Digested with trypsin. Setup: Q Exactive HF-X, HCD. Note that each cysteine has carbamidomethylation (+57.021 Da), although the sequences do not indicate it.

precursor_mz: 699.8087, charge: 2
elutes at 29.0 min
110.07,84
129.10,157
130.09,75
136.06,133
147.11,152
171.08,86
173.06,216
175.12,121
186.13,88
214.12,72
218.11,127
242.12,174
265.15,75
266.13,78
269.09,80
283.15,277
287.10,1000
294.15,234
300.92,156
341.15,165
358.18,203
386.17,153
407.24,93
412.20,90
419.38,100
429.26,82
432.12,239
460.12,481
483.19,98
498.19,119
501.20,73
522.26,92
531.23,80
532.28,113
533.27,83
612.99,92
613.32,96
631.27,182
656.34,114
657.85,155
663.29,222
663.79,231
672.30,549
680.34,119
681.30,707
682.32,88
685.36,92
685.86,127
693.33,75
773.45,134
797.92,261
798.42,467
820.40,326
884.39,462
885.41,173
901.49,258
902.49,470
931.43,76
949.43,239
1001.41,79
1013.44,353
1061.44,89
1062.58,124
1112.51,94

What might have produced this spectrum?
DGNVEGM(ox)SADIM(ox)K
P(correct): 99%
Could also be: none found

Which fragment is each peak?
{"y1": 147.11, "y2": 294.15, "y3": 407.24, "y4": 522.26, "y6": 680.34, "y8": 884.39, "y9": 1013.44, "y10": 1112.51, "b2": 173.06, "b3": 287.10, "b4": 386.17, "y1-H2O": 129.10, "y1-NH3": 130.09, "y8-CH4SO": 820.40, "b3-H2O": 269.09, "b5-NH3": 498.19, "a4": 358.18}